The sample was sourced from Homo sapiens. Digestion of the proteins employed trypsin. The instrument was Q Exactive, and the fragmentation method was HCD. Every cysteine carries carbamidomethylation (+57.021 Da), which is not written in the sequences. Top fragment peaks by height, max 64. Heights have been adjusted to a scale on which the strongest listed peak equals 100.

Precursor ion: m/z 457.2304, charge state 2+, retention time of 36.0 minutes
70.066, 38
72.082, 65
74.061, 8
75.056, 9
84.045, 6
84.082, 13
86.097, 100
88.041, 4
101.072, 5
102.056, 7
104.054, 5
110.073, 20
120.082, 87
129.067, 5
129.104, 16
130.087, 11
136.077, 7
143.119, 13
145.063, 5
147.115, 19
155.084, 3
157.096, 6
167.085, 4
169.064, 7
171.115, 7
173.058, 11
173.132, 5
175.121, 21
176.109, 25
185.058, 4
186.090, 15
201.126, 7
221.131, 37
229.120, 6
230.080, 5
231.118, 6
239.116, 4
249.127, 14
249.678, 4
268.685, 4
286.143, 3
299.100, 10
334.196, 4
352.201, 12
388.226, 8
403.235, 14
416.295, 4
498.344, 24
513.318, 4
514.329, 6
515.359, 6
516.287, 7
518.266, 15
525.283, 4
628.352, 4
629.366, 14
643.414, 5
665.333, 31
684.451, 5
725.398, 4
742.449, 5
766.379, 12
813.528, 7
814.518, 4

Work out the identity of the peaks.
- Imm-V, 72.082
- Imm-T, 74.061
- Imm-E-H2O, 84.045
- Imm-D, 88.041
- Imm-E, 102.056
- Imm-F, 120.082
- y1, 175.121
- a2, 221.131
- b2-H2O, 231.118
- b2, 249.127
- y3, 403.235
- y4, 518.266
- y5, 665.333
- y6, 766.379

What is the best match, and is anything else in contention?
FTFDVER 0.98

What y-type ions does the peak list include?
y1, y3, y4, y5 and y6.